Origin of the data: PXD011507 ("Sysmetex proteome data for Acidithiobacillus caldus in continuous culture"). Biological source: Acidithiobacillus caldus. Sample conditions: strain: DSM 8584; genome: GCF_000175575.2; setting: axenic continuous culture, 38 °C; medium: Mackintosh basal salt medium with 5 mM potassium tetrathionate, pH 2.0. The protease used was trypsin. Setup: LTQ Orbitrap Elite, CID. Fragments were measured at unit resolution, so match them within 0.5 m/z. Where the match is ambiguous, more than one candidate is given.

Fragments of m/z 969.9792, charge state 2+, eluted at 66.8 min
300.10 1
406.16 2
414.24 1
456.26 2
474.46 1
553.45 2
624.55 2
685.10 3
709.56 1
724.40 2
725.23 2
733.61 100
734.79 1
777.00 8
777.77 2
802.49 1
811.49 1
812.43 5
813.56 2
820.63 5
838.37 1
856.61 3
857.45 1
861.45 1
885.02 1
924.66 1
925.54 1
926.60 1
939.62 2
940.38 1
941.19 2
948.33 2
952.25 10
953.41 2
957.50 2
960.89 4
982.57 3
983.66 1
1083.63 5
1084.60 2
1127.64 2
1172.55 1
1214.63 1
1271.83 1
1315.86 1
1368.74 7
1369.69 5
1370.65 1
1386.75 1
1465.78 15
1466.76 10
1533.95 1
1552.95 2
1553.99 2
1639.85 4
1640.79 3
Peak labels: 624.55 is y6; 685.10 is y14^2; 724.40 is y15-H2O^2; 733.61 is y15^2; 777.00 is y16^2; 812.43 is y8; 813.56 is y8+i; 820.63 is y17^2; 856.61 is b8; 857.45 is b8+i; 957.50 is b9; 960.89 is p-H2O^2; 982.57 is y10; 983.66 is y10+i; 1083.63 is y11; 1084.60 is y11+i; 1127.64 is b11; 1386.75 is b14; 1465.78 is y15; 1466.76 is y15+i; 1552.95 is y16; 1553.99 is y16+i; 1639.85 is y17; 1640.79 is y17+i
Matches:
1. WISSPPGMTGLGMAFTTGK - 99%
Modified residues: none
Calculated monoisotopic mass: 1937.9379 Da
Precursor mass error: +3.0 ppm
Matched intensity: 75%
Bond coverage: 9 of 18
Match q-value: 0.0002
Protein: SCP-2 sterol transfer family protein (BAE27_11740, A0A1E7YL03)
Protein positions: 82-100
Organism: Acidithiobacillus caldus
Observed mass: 1937.944 Da